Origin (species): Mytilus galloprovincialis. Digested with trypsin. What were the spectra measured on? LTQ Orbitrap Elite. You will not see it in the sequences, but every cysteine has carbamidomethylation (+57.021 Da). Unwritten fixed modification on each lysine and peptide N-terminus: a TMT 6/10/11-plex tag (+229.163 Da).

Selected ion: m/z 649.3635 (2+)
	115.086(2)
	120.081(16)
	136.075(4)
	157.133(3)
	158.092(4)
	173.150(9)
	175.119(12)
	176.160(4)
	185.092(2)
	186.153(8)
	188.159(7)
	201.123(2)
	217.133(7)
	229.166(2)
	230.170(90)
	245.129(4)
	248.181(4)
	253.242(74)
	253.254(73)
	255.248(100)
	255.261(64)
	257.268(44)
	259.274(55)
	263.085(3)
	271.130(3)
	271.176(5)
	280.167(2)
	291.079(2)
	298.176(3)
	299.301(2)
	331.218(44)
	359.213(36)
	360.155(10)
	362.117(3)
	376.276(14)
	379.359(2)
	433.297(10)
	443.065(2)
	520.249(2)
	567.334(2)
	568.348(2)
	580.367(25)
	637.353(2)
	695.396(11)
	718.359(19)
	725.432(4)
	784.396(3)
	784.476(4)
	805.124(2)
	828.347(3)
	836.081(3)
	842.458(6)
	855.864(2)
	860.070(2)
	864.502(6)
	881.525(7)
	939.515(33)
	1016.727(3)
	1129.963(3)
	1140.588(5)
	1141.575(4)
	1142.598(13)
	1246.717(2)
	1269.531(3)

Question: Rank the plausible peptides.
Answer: {"EPFDFGK": "99%"}

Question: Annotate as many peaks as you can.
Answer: 120.081 immonium F, 230.170 tag ion, 331.218 a(1)+, 359.213 b(1)+, 360.155 int PFD, 376.276 y(1)+, 433.297 y(2)+, 580.367 y(3)+, 695.396 y(4)+, 718.359 b(4)+, 842.458 y(5)+, 939.515 y(6)+

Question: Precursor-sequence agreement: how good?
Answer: Since the calculated m/z is 649.3633, the error works out to +0.4 ppm.

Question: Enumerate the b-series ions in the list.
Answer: b1 and b4.

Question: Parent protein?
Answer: AarF domain-containing kinase (MGAL_10B003257, A0A8B6DIR5), residues 90 to 96.

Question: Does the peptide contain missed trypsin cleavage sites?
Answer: No.